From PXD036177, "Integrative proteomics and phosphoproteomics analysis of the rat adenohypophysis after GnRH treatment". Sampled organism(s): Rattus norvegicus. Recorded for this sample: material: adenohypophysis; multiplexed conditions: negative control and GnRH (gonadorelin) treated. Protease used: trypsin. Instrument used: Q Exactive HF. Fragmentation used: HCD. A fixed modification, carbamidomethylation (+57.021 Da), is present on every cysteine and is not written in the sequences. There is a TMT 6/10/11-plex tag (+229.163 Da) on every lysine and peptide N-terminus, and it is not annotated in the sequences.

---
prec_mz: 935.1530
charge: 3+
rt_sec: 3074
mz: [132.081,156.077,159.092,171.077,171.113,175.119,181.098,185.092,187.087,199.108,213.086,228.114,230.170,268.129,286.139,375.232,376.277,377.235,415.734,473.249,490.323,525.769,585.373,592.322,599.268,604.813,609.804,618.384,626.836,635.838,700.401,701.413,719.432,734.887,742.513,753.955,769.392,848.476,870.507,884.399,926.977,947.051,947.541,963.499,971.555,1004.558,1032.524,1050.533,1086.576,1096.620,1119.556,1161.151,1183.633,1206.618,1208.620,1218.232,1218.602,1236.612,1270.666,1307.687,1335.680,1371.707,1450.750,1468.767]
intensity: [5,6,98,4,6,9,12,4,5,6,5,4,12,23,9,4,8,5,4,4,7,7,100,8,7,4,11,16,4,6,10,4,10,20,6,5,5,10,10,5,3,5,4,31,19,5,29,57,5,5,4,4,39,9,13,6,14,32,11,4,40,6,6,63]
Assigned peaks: 175.119 [y1 +R], 375.232 [y3 +TV], 585.373 [y5 +PL], 700.401 [y6 +D], 870.507 [y8 +GL], 971.555 [y9 +T], 1086.576 [y10 +D], 1183.633 [y11 +P], 592.322 [y11++], 1270.666 [y12 +S], 635.838 [y12++], 1371.707 [y13 +T], 1468.767 [y14 +P], 734.887 [y14++], 377.235 [b1 +F], 490.323 [b2 +L], 618.384 [b3 +Q], 719.432 [b4 +T], 848.476 [b5 +E], 963.499 [b6 +D], 1050.533 [b7 +S], 1236.612 [b8 +W], 1335.680 [b9 +V], 626.836 [y12-H2O++], 1450.750 [y14-H2O], 701.413 [b4-H2O], 1032.524 [b7-H2O], 1218.602 [b8-H2O], 1208.620 [a8], 1307.687 [a9], 171.113 [int(GL)], 181.098 [int(PT-H2O)], 185.092 [int(SP)], 199.108 [int(PT)], 213.086 [int(PD)], 268.129 [int(PTS-H2O)], 286.139 [int(PTS)], 599.268 [int(PTSPDT)], 159.092 [imm W], 230.170 [intact tag]
What it could be:
- FLQTEDSWVPTSPDTGLDPLTVR 0.99
PTMs: only the fixed ones
Calculated mass: 2802.4279 Da
Precursor mass error: +3.3 ppm
Intensity explained: 86%
Backbone bonds with an ion: 19 of 22
Protein's organism: Rattus norvegicus
Precursor neutral mass: 2802.437 Da
Residues whose order the peaks leave open: G16-L17, P19-L20, T21-V22